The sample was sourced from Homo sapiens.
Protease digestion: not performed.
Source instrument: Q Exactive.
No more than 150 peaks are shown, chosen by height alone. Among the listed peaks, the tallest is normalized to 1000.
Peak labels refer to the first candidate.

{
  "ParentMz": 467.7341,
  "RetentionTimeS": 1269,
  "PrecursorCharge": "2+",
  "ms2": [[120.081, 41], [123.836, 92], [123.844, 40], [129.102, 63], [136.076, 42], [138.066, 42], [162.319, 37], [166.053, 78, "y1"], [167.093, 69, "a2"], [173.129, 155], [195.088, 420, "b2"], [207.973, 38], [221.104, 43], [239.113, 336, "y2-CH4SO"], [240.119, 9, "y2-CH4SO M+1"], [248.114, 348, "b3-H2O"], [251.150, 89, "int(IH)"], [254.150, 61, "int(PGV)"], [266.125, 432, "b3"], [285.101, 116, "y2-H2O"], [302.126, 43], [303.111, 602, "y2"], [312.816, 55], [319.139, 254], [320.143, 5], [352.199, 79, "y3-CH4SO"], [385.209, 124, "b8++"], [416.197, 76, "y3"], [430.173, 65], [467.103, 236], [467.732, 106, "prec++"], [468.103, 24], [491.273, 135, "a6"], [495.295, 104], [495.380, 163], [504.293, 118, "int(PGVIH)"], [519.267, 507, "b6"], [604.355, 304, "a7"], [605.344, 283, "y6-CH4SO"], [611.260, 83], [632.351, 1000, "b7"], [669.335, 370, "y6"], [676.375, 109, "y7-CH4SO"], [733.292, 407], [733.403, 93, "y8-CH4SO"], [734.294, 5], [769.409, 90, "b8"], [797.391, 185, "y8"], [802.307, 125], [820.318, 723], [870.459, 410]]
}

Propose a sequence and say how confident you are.
  HGAPGVIHM[Oxidation], probability 99%

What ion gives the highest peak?
The peak at m/z 632.351 is b7: the first 7 residues (HGAPGVI), charge 1+.

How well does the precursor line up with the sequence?
The calculated m/z comes out at 467.7318, for an error of +4.9 ppm.

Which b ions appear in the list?
b2, b3, b6, b7 and b8.